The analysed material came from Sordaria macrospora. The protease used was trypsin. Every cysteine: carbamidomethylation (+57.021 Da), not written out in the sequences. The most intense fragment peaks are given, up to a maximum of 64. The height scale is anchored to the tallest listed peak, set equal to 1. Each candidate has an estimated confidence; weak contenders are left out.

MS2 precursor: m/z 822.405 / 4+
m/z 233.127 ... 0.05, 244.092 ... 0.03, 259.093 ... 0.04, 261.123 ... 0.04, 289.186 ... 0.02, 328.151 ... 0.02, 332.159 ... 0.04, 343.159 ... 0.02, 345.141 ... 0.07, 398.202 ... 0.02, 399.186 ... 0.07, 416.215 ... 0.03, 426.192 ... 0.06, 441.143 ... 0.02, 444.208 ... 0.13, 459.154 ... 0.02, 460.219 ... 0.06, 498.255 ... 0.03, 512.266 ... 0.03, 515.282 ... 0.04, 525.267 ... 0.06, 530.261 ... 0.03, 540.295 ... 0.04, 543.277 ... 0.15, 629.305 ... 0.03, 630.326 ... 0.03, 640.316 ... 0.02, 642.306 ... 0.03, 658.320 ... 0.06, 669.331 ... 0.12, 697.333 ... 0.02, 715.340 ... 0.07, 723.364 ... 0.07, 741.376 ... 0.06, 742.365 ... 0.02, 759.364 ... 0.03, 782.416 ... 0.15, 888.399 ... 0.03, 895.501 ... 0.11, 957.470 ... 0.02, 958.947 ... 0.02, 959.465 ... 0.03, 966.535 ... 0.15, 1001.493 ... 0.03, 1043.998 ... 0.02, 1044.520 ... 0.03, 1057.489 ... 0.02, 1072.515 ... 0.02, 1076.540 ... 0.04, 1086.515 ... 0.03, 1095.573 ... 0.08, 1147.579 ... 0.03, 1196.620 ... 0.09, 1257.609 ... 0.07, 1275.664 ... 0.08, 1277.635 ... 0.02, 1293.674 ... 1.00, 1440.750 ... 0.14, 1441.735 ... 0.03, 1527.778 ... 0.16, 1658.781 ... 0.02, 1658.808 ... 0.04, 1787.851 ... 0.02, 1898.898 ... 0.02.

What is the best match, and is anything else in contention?
VTGADVPTPYAQGLEEMSFPTEALIENHAAK
Estimated confidence: 99%
Runners-up: none close

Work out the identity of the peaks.
- 1293.674: y12
- 1527.778: y14
- 782.416: y7
- 543.277: b6
- 966.535: y9
- 1440.750: y13
- 444.208: b5
- 669.331: y6
- 895.501: y8
- 1196.620: y11
- 1275.664: y12-18
- 1095.573: y10
- 1257.609: b13
- 345.141: TGAD internal
- 399.186: PTEA internal
- 723.364: b8-18
- 426.192: b5-18
- 741.376: b8
- 658.320: PTPYAQ internal
- 460.219: PYAQ internal
- 525.267: b6-18
- 233.127: PY-28 internal
- 259.093: EE internal
- 1658.808: y15
- 332.159: PYA internal
- 540.295: y5
- 515.282: a6
- 261.123: PY internal
- 1001.493: b10
- 416.215: a5
- 244.092: EN internal
- 630.326: PYAQGL internal
- 530.261: PTPYA internal
- 1787.851: y16
- 328.151: PTE internal
- 1043.998: y19(2+)
- 1072.515: b11
- 289.186: y3
- 1898.898: y17-18
- 343.159: GADV internal
- 958.947: y17(2+)

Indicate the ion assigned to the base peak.
m/z 1293.674 is y12: the last 12 residues (PTEALIENHAAK), charge 1+.

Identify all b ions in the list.
b5, b6, b8, b10, b11 and b13.